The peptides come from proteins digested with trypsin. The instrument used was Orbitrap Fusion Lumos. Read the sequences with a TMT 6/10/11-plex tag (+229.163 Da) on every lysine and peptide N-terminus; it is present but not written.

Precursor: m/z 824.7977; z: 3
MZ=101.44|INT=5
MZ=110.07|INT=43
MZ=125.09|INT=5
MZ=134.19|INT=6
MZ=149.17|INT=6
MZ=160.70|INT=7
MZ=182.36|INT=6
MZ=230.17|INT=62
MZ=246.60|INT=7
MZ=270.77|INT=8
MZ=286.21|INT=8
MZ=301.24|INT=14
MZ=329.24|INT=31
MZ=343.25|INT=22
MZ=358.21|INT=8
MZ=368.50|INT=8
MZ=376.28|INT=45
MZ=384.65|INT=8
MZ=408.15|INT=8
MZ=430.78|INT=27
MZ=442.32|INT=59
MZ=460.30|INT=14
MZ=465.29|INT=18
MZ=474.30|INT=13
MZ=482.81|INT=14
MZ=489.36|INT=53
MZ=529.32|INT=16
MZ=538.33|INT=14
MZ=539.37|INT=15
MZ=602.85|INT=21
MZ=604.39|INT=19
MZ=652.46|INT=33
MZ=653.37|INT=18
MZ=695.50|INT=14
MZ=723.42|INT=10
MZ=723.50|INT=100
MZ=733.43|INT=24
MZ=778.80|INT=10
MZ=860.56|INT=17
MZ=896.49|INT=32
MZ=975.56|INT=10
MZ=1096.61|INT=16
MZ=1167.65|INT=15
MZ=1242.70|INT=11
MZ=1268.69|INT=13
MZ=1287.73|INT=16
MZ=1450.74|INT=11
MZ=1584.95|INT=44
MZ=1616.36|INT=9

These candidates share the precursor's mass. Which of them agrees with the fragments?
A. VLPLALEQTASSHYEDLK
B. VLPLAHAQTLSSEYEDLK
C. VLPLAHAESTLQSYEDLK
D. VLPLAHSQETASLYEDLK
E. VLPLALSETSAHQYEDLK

D (VLPLAHSQETASLYEDLK).

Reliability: near certain
Explained peaks: 723.50 -> b5, 230.17 -> tag ion, 442.32 -> b2, 489.36 -> y2, 376.28 -> y1, 110.07 -> H immonium, 652.46 -> b4, 896.49 -> y5, 329.24 -> b1, 430.78 -> b6++, 733.43 -> y4, 602.85 -> b9++, 604.39 -> y3, 465.29 -> b7-H2O++, 653.37 -> b10++, 860.56 -> b6, 529.32 -> b8-H2O++, 1287.73 -> b10-H2O, 1096.61 -> y7, 1167.65 -> y8, 539.37 -> b3, 538.33 -> b8++, 301.24 -> a1, 695.50 -> a5, 1268.69 -> y9, 474.30 -> b7++, 358.21 -> y4-H2O++